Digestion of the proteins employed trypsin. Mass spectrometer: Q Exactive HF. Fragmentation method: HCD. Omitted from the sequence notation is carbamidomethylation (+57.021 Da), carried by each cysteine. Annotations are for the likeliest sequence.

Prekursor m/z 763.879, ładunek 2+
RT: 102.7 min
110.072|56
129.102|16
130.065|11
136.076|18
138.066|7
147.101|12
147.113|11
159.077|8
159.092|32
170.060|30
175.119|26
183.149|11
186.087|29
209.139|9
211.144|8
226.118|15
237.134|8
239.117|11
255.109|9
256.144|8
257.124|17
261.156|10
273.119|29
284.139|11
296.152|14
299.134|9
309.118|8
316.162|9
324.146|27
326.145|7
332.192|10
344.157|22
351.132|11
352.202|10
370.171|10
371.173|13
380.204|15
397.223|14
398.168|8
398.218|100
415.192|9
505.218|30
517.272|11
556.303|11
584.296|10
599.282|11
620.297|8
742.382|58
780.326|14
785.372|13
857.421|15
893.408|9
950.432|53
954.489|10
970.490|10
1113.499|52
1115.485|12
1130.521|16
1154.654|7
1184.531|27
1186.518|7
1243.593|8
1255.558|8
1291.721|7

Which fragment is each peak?
y1-H2O at 129.102, y1 at 147.113, immonium W at 159.092, a2 at 256.144, internal GQA at 257.124, y2 at 261.156, b2 at 284.139, y3 at 332.192, internal PLC at 371.173, b3 at 397.223, internal DPQG at 398.168, y5 at 517.272, internal PLCID at 599.282, y7 at 742.382, b6 at 785.372, y8 at 857.421, y9 at 970.490, y10-NH3 at 1113.499, y10 at 1130.521, y11 at 1243.593

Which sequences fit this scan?
WPLCIDPQGQANK (confidence 99%)
Likely co-fragmented peptide: ASNAAYGLCCWVR (2+), giving b2 at 159.077, y1 at 175.119, b3 at 273.119, b4 at 344.157, b5 at 415.192, y4 at 620.297, y5 at 780.326, y6 at 893.408, y7 at 950.432, y9 at 1184.531